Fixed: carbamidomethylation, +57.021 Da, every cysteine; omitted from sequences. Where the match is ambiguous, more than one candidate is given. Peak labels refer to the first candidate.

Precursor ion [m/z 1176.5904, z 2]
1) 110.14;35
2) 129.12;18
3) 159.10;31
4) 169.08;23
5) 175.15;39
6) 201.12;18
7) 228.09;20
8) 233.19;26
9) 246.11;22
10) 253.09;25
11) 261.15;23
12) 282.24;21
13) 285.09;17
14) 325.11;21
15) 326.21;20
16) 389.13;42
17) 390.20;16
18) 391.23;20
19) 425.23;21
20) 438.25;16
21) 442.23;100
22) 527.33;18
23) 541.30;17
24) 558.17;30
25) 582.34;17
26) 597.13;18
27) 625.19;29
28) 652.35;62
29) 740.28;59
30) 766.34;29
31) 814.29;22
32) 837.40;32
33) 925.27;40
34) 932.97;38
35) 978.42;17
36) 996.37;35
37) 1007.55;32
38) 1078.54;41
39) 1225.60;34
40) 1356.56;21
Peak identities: H immonium 110.14, b2 159.10, y1 175.15, y2-H2O or b3-H2O 228.09, y2 or b3 246.11, y4-NH3 425.23, y4 442.23, b6 625.19, y6 652.35, b7 740.28, y7 766.34, y8 837.40, b9 925.27, y18++ 932.97, b10-H2O 978.42, b10 996.37, y10 1007.55, y11 1078.54, y12 1225.60, y13 1356.56
Interpretation: ASSIEHDGQAMFAGLANPLPVAR, 0.98
PTMs: none | Error: -1.3 ppm | Intensity explained: 63% | Cleavages seen: 14 of 22 | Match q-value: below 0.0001 | Precursor neutral mass: 2351.166 Da

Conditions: organism=Salmonella phage SPN3US. Experimental condition: material: cells; medium: M9CA medium with glucose. Proteins were proteolysed with trypsin. These spectra were measured on Orbitrap Fusion Lumos. Expect fragment mass errors of up to 0.5 m/z.